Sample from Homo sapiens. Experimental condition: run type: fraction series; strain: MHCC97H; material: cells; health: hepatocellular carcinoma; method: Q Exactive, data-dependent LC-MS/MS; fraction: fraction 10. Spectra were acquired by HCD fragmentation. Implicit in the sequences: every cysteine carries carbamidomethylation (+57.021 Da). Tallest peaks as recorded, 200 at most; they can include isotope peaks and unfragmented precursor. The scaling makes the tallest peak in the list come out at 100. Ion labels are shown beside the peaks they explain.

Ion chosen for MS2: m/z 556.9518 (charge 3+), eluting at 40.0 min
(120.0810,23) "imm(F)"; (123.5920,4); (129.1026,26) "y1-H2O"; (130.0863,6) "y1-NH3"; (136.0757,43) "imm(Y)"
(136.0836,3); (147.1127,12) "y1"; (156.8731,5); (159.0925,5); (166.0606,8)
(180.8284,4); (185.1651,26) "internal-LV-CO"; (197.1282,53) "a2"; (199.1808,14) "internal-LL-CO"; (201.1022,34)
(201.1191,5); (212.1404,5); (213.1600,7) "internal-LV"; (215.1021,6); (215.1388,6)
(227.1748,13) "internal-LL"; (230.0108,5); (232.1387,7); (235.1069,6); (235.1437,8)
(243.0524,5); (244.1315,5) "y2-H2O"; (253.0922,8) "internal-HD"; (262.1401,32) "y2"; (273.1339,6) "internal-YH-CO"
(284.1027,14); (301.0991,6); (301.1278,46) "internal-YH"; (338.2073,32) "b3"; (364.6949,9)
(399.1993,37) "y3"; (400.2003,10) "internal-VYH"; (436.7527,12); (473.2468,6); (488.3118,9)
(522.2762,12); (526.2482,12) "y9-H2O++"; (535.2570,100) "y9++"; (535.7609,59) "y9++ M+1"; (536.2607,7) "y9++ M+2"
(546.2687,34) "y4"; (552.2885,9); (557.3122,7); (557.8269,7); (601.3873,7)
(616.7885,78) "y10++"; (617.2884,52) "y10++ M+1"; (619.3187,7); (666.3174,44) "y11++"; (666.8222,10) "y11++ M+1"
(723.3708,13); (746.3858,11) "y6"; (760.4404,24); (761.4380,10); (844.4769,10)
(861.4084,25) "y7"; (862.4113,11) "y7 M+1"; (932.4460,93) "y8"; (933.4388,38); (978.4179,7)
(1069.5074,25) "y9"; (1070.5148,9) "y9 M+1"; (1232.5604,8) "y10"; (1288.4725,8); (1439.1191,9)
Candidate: (-17.03)-QLLVYHADSLFHDK
Reliability: 99%
Modified residues: cyclisation to pyroglutamate on the N-terminus
Monoisotopic mass: 1667.8308 Da
Backbone bonds with an ion: 10 of 13
Protein match: Anaphase-promoting complex subunit 7 (ANAPC7, Q9UJX3)
Residues: 44-57
Species: Homo sapiens
Residues the ladder does not order: Q1-L3, S9-L10